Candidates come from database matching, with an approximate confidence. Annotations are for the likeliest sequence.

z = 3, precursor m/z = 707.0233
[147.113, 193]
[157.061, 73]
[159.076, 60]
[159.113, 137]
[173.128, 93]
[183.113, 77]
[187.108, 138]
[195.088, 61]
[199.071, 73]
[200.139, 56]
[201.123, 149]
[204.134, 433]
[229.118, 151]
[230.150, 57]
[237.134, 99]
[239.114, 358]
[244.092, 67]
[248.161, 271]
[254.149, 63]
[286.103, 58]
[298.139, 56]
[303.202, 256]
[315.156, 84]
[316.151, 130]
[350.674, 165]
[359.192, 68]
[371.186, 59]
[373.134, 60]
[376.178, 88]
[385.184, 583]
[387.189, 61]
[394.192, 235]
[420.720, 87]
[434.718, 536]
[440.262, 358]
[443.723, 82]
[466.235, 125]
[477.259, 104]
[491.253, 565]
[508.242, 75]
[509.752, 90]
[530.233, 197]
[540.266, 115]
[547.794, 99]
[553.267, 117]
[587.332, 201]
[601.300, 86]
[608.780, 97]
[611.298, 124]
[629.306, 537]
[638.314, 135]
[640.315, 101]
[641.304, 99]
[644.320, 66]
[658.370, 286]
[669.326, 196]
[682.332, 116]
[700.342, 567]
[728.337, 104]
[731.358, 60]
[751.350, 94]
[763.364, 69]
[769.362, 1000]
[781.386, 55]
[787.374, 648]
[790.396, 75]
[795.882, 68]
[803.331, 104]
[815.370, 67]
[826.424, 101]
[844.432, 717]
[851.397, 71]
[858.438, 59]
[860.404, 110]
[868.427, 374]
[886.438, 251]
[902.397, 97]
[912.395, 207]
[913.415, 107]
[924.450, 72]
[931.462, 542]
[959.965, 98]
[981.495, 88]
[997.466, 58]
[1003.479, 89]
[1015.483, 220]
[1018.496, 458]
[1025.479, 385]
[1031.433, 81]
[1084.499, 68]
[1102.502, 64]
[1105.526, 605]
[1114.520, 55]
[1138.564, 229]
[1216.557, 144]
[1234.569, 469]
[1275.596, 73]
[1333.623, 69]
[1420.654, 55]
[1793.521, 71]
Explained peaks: 147.11 y1 +K, 248.16 y2 +T, 540.27 y4 +YE, 912.40 y7 +NEE, 1025.48 y8 +L, 1138.56 y9 +I, 638.31 y10^2 +H, 795.88 y13^2 +DSI, 860.40 y14^2 +E, 924.45 y15^2 +K, 959.97 y16^2 +A, 640.32 y16^3, 1003.48 y17^2 +S, 669.33 y17^3, 201.12 b2 +LS, 644.32 b6, 731.36 b7 +S, 844.43 b8 +I, 981.50 b9 +H, 491.25 b9^2, 547.79 b10^2 +I, 790.40 b14^2, 230.15 y2-18, 359.19 y3-18, 629.31 y10-18^2, 787.37 y13-17^2, 851.40 y14-18^2, 183.11 b2-18, 254.15 b3-18, 826.42 b8-18, 781.39 b14-18^2, 173.13 a2, 298.14 DSI-18 internal, 316.15 DSI internal, 373.13 NEE internal
Peptide: LSAKEDSIHILNEEYETK - near certain, 99%
Theoretical neutral mass: 2118.0481 Da
Explained intensity: 34%
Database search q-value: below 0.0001
Species: Homo sapiens
Observed mass: 2118.048 Da
Order not shown by the fragments: N12-E14, Y15-E16
Another precursor seems to contribute: HTFSGVASVESSSGEAFHVGK (3+), giving 204.13 y2, 239.11 b2, 303.20 y3, 440.26 y4, 530.23 b5, 587.33 y5, 658.37 y6, 700.34 b7, 886.44 b9, 931.46 y9, 1015.48 b10, 1018.50 y10, 1105.53 y11, 1234.57 y12

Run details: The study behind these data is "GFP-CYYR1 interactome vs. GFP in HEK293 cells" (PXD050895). This one is from Homo sapiens. GFP-Trap pull-down from transfected HEK293 lysates, on-bead trypsin/LysC digestion, C18 StageTip desalting; nanoLC (50 cm C18, 91 min gradient) on Q Exactive HF-X, data-dependent top-20 HCD, label-free quantification. Sample conditions: strain: HEK293; material: cell lysate; extract: GFP-Trap affinity pull-down. For digestion, trypsin was used. The measurements used Q Exactive HF-X as the mass spectrometer and HCD for fragmentation.